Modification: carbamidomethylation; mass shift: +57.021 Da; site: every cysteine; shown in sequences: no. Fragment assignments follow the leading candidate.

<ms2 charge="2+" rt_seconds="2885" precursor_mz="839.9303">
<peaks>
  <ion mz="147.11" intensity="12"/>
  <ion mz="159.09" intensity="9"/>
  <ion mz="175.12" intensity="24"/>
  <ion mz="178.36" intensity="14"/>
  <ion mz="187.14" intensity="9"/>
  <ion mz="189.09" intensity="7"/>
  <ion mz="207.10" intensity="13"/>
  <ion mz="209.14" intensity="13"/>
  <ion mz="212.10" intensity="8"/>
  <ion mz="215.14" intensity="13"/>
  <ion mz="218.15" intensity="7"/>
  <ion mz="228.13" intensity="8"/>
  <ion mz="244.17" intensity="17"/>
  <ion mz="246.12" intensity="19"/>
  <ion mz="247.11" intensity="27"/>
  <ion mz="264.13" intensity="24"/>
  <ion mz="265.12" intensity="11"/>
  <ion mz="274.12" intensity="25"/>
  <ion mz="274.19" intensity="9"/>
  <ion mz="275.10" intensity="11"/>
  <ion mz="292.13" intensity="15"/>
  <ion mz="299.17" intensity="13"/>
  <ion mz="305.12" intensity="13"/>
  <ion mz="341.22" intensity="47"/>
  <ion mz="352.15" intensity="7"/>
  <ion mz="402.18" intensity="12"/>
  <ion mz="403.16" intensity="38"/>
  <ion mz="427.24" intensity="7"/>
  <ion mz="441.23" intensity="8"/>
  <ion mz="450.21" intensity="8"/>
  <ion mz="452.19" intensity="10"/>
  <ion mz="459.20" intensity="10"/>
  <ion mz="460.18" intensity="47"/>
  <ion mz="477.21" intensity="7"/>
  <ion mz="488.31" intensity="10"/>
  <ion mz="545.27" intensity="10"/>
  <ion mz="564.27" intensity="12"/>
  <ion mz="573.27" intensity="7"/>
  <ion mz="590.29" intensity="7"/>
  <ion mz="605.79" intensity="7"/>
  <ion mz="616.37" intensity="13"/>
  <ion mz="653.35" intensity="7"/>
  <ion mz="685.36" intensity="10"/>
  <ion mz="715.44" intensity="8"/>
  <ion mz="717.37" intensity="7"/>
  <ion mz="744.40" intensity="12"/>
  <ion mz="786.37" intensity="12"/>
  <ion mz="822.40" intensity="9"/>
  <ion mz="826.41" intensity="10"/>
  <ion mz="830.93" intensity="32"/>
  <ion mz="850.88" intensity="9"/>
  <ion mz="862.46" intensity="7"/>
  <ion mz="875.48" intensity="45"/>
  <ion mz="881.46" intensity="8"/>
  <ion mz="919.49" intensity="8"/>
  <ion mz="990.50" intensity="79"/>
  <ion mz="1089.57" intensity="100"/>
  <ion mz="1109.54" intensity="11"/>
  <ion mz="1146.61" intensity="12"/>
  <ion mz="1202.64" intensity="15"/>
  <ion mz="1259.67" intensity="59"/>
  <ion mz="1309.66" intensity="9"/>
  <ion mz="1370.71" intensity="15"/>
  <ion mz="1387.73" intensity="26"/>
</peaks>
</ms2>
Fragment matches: y1 +R at 175.12, y2 +V at 274.19, y5 +QTI at 616.37, y6 +V at 715.44, y7 +C at 875.48, y8 +D at 990.50, y9 +V at 1089.57, y10 +I at 1202.64, y11 +G at 1259.67, y12 +Q at 1387.73, b2 +QY at 292.13, b4 +QG at 477.21, b5 +I at 590.29, y12-NH3 at 1370.71, y12-H2O++ at 685.36, b2-H2O at 274.12, b2-NH3 at 275.10, b3-H2O at 402.18, b3-NH3 at 403.16, b4-H2O at 459.20, b4-NH3 at 460.18, b5-NH3 at 573.27, b7-H2O at 786.37, a2 at 264.13, prec-H2O++ at 830.93, internal-TI-CO at 187.14, internal-TI at 215.14, internal-VQ at 228.13, internal-QGI at 299.17
Suggested sequence: QYQGIVDCVQTIVR, 99%
Chemical formula: C72H119N21O23S
Monoisotopic mass: 1677.8508 Da
Error: -2.9 ppm
Matched intensity: 63%
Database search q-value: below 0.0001
Precursor neutral mass: 1677.846 Da
Order not fixed by the main ion series: Q1-Y2, Q10-I12

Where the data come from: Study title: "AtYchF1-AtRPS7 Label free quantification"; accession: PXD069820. The sample was taken from Arabidopsis thaliana. Sample details: material: whole seedlings; time: 11 days old. The digesting enzyme was trypsin. Instrument: Orbitrap Fusion Lumos (fragmentation by HCD).